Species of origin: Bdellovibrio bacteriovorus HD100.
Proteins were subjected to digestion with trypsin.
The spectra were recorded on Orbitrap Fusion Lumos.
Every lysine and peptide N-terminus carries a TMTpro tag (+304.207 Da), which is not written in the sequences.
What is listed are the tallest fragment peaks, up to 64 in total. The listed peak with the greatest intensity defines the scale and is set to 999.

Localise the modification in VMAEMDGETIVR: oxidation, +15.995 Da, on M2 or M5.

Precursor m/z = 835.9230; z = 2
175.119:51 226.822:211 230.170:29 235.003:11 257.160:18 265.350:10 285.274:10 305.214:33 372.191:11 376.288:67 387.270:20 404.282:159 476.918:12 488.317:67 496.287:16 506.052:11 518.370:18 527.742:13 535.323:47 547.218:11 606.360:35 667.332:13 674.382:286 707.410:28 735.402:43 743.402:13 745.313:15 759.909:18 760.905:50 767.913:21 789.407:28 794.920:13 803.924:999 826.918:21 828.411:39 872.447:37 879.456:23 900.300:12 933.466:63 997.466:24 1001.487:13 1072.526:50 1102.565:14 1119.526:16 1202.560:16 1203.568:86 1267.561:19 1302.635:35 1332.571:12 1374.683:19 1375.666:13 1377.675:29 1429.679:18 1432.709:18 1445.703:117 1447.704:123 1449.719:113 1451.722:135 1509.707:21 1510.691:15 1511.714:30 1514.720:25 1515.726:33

With the modification on M5 there is a fit to b2 at 535.323, b3 at 606.360 and b4 at 735.402; with it on M2 there is not. The modification lies on M5, hence VMAEM(ox)DGETIVR.

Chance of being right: 0.99
Peak assignments: 175.119 is y1, 257.160 is y2-NH3, 305.214 is intact tag, 376.288 is a1, 387.270 is y3, 404.282 is b1, 488.317 is y4, 535.323 is b2, 606.360 is b3, 674.382 is y6, 707.410 is a4, 735.402 is b4, 789.407 is y7, 803.924 is parent-CH4SO++, 826.918 is parent-H2O++, 872.447 is y8-CH4SO, 933.466 is b6-CH4SO, 997.466 is b6, 1001.487 is y9-CH4SO, 1072.526 is y10-CH4SO, 1119.526 is b8-CH4SO, 1203.568 is y11-CH4SO, 1267.561 is y11